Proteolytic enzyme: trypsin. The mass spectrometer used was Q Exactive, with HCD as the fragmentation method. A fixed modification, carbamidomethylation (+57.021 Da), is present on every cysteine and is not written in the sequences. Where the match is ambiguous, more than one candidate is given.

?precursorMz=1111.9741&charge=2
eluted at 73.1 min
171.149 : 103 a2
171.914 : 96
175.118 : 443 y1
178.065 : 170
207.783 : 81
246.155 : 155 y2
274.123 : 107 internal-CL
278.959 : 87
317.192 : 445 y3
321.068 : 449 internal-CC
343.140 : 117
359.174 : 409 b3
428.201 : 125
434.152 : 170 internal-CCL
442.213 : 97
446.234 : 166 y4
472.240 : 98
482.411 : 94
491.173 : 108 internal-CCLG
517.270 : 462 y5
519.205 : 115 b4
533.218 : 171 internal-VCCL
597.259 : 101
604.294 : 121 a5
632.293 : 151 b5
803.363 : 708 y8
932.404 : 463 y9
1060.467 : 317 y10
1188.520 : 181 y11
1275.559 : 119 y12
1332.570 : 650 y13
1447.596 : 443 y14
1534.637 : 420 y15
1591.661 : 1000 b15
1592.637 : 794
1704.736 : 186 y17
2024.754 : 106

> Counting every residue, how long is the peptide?
21 amino acid residues.

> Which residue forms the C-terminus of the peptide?
Arginine, symbol R.

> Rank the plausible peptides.
VVCCLGSDGSQQEGNDAEAAR, 99%

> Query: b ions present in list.
b3, b4, b5 and b15.

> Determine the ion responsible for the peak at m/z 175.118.
The ion y1 accounts for m/z 175.118: the last residue (R), charge 1+.

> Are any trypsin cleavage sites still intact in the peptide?
None present.

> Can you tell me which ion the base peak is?
The ion observed at m/z 1591.661 is b15. It represents the first 15 residues (VVCCLGSDGSQQEGN), charge 1+.